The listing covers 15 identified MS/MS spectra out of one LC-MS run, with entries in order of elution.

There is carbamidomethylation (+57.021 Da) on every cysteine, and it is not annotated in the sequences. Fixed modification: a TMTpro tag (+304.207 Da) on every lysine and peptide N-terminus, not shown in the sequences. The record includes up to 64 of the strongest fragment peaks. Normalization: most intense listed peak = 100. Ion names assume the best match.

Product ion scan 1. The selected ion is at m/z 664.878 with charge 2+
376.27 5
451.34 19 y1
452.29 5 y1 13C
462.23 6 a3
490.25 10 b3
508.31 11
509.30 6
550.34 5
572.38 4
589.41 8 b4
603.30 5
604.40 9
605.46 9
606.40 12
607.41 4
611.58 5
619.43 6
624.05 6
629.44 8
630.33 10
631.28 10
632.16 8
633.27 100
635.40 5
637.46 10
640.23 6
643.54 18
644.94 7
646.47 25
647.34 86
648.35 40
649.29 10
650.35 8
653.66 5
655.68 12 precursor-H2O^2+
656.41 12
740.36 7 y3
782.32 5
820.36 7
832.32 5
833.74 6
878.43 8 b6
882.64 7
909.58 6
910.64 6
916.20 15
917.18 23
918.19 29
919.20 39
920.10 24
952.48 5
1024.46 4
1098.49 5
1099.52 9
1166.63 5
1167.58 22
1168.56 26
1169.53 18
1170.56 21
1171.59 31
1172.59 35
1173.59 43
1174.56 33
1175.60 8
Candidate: GGAVCEK
P(correct): 0.85
PTMs: only the fixed ones
Bond coverage: 3 of 6
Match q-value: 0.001
Stretches of unproven order: G1-A3, C5-E6

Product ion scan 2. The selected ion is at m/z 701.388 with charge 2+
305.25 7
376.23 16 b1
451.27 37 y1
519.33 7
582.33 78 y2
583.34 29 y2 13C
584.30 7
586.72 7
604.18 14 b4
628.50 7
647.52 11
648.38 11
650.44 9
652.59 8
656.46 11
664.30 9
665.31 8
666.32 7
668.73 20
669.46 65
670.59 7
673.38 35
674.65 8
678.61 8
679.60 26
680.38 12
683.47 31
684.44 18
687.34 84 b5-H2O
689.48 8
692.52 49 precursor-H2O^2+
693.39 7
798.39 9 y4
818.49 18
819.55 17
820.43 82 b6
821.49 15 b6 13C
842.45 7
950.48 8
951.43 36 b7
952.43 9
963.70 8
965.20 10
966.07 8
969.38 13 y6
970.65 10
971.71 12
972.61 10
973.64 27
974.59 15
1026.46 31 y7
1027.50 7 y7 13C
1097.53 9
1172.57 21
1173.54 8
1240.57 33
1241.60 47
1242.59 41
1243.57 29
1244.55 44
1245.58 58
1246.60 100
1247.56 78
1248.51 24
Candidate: AGGNTDMK
P(correct): 0.98
PTMs: only the fixed ones
Bond coverage: 5 of 7
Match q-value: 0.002
Stretches of unproven order: G3-N4, T5-D6

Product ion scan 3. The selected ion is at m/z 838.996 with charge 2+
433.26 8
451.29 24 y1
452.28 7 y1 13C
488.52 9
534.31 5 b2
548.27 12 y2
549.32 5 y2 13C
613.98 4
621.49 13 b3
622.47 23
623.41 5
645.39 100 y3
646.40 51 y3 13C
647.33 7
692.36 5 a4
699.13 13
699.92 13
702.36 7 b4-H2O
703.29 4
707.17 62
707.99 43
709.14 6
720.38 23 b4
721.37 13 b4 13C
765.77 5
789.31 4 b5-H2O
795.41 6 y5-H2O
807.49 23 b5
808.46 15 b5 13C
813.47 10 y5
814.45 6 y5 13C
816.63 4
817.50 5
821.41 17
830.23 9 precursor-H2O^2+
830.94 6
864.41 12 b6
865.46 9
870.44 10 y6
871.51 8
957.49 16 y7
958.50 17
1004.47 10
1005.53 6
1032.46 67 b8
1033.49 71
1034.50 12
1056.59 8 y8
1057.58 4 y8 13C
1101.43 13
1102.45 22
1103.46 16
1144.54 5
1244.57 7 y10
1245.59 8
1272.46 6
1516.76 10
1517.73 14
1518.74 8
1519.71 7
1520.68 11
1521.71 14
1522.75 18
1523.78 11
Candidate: QTSVSGPAPPK
P(correct): 0.99
PTMs: only the fixed ones
Bond coverage: 9 of 10
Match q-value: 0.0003
Stretches of unproven order: P7-A8

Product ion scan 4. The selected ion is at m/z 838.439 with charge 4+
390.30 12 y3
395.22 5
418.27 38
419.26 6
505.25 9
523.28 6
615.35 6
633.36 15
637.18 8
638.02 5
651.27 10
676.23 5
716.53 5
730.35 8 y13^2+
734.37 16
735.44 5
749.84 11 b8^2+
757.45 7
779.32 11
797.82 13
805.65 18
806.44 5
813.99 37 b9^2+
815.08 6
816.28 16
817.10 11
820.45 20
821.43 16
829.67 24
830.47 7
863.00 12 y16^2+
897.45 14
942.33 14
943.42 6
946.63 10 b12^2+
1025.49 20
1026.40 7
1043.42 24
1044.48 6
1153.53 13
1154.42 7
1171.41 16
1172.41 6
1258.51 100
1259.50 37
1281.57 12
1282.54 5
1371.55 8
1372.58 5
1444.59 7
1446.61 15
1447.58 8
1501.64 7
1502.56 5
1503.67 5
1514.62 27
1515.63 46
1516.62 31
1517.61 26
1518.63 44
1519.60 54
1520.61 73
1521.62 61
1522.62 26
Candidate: NDPKPLPQQPPAPANQDQNSSQNTR
P(correct): 0.90
PTMs: only the fixed ones
Bond coverage: 4 of 24
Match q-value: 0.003
Stretches of unproven order: N1-Q8, P10-A12, P13-Q22, N23-R25

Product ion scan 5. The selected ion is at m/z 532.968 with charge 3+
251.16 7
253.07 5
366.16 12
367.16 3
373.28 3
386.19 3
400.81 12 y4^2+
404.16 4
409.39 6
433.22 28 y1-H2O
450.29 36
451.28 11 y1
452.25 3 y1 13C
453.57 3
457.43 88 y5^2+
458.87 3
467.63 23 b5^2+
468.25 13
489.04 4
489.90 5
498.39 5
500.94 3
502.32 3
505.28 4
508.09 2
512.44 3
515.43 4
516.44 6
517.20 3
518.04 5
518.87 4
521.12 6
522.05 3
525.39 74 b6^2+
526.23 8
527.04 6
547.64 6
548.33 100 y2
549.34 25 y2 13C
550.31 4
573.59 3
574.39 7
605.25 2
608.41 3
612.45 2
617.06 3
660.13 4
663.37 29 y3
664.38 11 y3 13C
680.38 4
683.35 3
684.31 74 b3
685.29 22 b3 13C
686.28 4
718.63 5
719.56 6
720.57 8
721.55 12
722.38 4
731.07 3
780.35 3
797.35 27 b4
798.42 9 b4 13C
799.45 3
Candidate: TYDIHDPK
P(correct): 0.95
PTMs: only the fixed ones
Bond coverage: 5 of 7
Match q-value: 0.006
Stretches of unproven order: T1-D3

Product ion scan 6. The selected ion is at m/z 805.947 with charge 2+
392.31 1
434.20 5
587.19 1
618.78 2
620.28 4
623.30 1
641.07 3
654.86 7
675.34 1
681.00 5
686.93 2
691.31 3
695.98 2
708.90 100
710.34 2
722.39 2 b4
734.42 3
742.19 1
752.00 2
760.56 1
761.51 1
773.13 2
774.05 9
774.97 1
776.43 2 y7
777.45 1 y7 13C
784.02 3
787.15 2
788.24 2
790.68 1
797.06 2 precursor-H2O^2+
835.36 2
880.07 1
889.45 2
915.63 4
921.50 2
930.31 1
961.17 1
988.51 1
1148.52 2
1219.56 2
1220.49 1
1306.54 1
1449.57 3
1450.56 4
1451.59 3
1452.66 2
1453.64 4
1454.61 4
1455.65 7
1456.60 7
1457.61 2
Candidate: SACVLTTQAVTR
P(correct): 0.90
PTMs: only the fixed ones
Bond coverage: 2 of 11
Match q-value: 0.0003
Stretches of unproven order: S1-V4, T6-R12

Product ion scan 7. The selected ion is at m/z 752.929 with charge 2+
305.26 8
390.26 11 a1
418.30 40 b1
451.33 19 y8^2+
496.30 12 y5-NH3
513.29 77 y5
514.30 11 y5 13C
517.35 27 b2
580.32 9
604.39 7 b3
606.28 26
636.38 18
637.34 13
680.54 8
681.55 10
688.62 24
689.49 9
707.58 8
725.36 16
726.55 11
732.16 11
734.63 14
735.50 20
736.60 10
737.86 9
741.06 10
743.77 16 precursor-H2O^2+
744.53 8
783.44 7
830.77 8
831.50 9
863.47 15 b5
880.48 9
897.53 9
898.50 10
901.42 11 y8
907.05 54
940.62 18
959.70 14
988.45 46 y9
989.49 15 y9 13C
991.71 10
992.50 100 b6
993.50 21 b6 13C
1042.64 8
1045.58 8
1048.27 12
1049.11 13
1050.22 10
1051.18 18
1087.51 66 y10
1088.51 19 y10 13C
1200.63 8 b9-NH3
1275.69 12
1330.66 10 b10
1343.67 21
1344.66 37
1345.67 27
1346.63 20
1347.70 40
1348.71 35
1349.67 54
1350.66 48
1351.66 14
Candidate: LVSCVEPAGLR
P(correct): 0.99
PTMs: only the fixed ones
Bond coverage: 6 of 10
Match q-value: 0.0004
Stretches of unproven order: C4-V5, P7-L10

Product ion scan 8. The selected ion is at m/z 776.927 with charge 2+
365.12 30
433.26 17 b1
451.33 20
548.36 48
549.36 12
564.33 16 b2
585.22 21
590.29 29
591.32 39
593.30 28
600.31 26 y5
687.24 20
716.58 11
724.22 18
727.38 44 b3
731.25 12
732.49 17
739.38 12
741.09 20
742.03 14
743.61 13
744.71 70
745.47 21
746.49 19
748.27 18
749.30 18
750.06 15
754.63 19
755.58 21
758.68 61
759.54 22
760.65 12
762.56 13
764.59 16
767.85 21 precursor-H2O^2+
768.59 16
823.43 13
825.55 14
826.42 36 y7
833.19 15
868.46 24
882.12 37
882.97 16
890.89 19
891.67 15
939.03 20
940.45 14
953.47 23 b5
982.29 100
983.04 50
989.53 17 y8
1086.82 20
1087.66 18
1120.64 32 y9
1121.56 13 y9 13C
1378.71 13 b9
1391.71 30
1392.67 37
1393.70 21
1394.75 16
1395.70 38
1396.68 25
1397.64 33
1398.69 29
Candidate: QMYPELQIAR
P(correct): 0.90
PTMs: only the fixed ones
Bond coverage: 5 of 9
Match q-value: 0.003
Stretches of unproven order: P4-E5, L6-A9

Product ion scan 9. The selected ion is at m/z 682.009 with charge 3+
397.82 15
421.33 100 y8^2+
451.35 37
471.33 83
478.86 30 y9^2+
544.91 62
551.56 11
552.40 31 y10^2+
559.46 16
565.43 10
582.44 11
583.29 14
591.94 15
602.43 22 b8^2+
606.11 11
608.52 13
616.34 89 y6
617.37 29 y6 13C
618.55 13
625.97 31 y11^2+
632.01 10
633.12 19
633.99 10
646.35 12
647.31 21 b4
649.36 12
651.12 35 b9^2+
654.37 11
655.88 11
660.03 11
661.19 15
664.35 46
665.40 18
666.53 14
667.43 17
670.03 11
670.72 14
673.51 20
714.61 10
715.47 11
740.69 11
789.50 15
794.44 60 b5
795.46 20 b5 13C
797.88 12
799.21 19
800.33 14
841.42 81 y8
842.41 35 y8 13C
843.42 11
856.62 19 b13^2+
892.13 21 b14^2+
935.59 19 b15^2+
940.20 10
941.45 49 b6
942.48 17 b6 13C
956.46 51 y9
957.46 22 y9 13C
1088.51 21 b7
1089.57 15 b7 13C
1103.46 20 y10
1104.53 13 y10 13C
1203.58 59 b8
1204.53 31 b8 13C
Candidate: VGGEFFFDPQPADASR
P(correct): 0.90
PTMs: only the fixed ones
Bond coverage: 10 of 15
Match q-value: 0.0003
Stretches of unproven order: V1-E4, P11-D13

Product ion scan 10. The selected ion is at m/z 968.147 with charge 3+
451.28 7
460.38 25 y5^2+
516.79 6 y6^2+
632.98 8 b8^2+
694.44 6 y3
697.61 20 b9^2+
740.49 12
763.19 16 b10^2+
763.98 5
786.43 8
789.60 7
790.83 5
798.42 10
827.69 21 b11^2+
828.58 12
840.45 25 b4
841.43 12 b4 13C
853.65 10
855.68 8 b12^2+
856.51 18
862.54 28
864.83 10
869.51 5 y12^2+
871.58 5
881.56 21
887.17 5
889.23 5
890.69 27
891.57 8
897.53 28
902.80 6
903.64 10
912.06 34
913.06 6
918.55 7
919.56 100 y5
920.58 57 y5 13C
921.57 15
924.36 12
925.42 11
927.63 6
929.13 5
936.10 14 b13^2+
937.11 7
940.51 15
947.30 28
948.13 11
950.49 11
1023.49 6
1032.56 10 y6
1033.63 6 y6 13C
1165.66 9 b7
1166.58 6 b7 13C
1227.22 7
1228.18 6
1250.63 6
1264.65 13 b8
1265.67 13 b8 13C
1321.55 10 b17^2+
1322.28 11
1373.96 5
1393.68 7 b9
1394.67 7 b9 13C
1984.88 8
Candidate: YEGWPEVVEMEGCIPQKQD
P(correct): 0.99
PTMs: only the fixed ones
Bond coverage: 11 of 18
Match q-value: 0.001
Stretches of unproven order: Y1-W4, P5-V7, P15-Q16, Q18-D19

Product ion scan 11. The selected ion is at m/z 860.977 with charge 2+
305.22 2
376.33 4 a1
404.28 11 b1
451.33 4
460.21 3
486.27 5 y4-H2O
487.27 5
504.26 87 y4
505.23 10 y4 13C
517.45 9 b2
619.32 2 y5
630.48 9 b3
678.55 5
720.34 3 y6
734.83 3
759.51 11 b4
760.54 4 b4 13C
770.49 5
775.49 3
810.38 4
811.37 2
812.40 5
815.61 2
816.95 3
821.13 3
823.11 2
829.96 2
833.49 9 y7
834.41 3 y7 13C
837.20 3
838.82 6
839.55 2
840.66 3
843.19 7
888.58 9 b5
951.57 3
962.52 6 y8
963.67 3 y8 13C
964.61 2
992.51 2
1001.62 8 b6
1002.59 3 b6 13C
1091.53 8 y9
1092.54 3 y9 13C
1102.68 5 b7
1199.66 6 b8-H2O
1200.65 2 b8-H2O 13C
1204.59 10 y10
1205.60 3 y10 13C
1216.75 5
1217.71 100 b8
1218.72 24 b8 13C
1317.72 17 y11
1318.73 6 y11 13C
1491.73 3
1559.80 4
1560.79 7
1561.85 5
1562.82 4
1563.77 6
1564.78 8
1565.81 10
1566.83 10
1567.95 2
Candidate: VLLEELTDPTMR
P(correct): 0.99
PTMs: only the fixed ones
Bond coverage: 8 of 11
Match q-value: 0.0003
Stretches of unproven order: P9-R12

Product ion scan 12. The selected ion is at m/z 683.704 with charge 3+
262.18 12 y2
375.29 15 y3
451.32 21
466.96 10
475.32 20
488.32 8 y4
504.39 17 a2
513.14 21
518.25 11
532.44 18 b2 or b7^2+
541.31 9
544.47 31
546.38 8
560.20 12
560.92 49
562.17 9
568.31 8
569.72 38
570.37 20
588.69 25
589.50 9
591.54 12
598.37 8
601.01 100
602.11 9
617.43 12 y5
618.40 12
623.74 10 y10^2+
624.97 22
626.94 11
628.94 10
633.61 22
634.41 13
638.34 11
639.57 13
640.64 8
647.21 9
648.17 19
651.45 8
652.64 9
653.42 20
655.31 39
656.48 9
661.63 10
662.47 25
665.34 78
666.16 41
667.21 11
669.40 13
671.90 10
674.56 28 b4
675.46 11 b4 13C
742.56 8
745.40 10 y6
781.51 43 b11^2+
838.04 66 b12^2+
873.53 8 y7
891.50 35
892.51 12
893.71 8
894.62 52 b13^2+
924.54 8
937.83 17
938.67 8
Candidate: LNAAEEMLQQELLSR
P(correct): 0.90
PTMs: only the fixed ones
Bond coverage: 8 of 14
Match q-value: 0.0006
Stretches of unproven order: L1-A4, E6-L8, S14-R15

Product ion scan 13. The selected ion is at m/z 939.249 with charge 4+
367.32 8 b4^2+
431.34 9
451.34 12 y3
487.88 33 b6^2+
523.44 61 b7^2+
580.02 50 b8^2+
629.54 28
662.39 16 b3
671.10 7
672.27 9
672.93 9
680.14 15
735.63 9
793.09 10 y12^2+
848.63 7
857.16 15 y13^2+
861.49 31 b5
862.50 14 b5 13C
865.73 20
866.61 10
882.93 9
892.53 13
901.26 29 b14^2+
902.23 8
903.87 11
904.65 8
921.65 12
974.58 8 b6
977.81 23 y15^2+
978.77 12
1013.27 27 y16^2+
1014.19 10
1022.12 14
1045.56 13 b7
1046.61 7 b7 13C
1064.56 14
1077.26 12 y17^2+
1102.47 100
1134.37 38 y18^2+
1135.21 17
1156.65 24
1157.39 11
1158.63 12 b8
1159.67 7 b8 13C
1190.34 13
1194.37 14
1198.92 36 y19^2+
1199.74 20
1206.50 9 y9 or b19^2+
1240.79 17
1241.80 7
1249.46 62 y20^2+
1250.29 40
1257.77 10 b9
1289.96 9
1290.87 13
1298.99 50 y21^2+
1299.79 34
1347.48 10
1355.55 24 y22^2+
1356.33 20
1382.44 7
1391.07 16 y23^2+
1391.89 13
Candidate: DLEAQIAIVTENQALQQQLHQEQEQLYLR
P(correct): 0.99
PTMs: only the fixed ones
Bond coverage: 15 of 28
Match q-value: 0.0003
Stretches of unproven order: D1-E3, L15-Q16, Q18-L26, Y27-R29

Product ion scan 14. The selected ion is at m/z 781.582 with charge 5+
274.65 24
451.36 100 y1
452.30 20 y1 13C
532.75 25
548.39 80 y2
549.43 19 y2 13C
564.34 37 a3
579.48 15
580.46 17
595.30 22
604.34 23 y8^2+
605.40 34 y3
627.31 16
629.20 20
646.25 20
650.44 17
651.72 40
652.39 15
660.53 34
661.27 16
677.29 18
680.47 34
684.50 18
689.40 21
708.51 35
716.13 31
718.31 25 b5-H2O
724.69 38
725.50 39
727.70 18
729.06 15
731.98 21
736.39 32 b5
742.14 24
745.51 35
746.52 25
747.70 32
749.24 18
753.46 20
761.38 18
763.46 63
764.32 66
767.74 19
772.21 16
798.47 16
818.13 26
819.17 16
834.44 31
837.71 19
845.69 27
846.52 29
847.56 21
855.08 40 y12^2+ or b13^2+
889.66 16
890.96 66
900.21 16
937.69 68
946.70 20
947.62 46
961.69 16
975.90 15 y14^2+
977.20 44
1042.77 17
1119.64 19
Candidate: ATDGSLQSEDWTLNMEICDIINETEEGPK
P(correct): 0.90
PTMs: only the fixed ones
Bond coverage: 6 of 28
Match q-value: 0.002
Stretches of unproven order: A1-S5, L6-M15, E16-I21, N22-E26

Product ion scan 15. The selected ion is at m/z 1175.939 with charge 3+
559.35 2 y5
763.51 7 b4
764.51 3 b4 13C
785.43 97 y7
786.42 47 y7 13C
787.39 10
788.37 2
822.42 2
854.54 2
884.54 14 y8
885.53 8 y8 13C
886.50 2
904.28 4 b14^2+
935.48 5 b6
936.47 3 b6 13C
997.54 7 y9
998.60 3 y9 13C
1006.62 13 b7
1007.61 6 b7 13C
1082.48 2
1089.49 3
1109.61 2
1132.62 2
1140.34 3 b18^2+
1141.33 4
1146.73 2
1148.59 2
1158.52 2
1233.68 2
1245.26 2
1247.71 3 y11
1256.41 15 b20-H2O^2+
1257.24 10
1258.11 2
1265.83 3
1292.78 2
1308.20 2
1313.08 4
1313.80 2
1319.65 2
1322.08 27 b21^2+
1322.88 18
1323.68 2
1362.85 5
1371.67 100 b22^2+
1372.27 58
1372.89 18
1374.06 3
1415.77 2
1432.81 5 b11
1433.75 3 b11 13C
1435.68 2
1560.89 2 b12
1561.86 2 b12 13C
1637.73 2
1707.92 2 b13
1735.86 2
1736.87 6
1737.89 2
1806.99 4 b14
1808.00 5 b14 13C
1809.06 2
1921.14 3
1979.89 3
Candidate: LM(ox)VVGDAPESIQFVLDEDSYLVPELDGVR
P(correct): 0.99
PTMs: oxidation on M2
Bond coverage: 12 of 28
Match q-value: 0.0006
Stretches of unproven order: L1-V4, G5-D6, P8-I11, L15-D18, S19-Y20, P23-E24, L25-R29

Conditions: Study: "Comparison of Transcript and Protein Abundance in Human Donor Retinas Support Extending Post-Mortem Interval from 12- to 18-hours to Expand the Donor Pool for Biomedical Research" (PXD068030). Taxon: Homo sapiens. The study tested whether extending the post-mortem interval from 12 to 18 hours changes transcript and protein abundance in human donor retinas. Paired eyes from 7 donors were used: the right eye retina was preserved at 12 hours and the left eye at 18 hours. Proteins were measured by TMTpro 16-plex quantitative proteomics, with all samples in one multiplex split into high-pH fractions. Sample details: material: retina (macular punch inferior to fovea); mixed in multiplex: post-mortem interval 12 h and 18 h, 7 donors; fraction: high pH fraction 23% acetonitrile. Digested with trypsin. How were the spectra acquired? On Orbitrap Eclipse, using CID. Fragment tolerance: 0.5 m/z.